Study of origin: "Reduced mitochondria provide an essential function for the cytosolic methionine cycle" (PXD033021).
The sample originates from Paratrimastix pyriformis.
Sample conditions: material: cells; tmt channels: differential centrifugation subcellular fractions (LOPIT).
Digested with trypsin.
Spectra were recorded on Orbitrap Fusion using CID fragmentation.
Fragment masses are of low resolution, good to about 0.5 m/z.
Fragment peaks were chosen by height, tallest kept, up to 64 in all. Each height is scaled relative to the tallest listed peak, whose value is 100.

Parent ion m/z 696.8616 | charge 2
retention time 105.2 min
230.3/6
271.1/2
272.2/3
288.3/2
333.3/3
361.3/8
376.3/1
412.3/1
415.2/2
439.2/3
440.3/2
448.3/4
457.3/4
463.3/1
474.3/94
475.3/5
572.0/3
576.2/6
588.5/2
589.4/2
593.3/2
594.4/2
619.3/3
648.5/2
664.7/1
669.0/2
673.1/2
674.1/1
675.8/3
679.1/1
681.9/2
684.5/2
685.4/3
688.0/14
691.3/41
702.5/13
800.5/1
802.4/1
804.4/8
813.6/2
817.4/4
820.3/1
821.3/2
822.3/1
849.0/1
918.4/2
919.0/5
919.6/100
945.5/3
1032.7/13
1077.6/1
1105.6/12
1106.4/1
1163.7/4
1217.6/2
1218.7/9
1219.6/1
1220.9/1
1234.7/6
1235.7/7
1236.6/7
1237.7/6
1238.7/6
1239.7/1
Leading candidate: [TMT6plex]-MSQDIDWIR
Match confidence: very high, 99%
PTMs: a TMT 6/10/11-plex tag on the N-terminus
Formula: C58[13C]4H98N15[15N]O18S
Backbone bonds with an ion: 8 of 8
Measured neutral mass: 1391.709 Da
Explained peaks:
* 474.3 = y(3)+
* 589.4 = y(4)+
* 702.5 = y(5)+
* 817.4 = y(6)+
* 945.5 = y(7)+
* 1032.7 = y(8)+
* 361.3 = b(1)+
* 448.3 = b(2)+
* 576.2 = b(3)+
* 691.3 = b(4)+
* 804.4 = b(5)+
* 919.6 = b(6)+
* 1105.6 = b(7)+
* 1218.7 = b(8)+
* 457.3 = y(3)-NH3+
* 685.4 = y(5)-NH3+
* 333.3 = a(1)+
* 688.0 = prec-H2O++
* 475.3 = y(3)+ iso1
* 1106.4 = b(7)+ iso1
* 1219.6 = b(8)+ iso1